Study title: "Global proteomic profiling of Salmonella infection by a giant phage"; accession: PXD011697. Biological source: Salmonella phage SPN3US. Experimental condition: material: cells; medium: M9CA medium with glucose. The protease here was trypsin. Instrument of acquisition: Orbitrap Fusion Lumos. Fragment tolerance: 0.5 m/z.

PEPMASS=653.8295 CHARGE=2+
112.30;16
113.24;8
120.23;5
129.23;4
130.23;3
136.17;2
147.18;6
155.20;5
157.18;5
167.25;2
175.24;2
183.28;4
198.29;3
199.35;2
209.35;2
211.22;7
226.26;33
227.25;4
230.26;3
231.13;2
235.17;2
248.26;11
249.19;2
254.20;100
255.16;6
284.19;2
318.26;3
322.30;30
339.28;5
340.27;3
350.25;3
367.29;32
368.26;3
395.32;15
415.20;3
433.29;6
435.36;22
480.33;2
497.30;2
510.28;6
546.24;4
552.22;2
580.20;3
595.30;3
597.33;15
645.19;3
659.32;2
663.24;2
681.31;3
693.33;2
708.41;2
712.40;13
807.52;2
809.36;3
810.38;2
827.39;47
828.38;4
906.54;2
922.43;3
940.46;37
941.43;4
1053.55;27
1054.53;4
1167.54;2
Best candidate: [+26.0157]-INLLDDSDFTK, fairly high, 85%; else other, very low, 15%
Modifications: an acetaldehyde adduct on the N-terminus
Precursor mass error: -0.6 ppm
Measured neutral mass: 1305.644 Da
Ions assigned: 112.30 = a1, 120.23 = imm. F, 129.23 = y1-H2O, 147.18 = y1, 226.26 = a2, 230.26 = y2-H2O, 248.26 = y2, 254.20 = b2, 339.28 = a3, 350.25 = b3-NH3, 367.29 = b3, 368.26 = b3 isotope, 395.32 = y3, 480.33 = b4, 510.28 = y4, 595.30 = b5, 597.33 = y5, 693.33 = b6-NH3, 712.40 = y6, 809.36 = y7-H2O, 827.39 = y7, 828.38 = y7 isotope, 922.43 = y8-H2O, 940.46 = y8, 941.43 = y8 isotope, 1053.55 = y9, 1054.53 = y9 isotope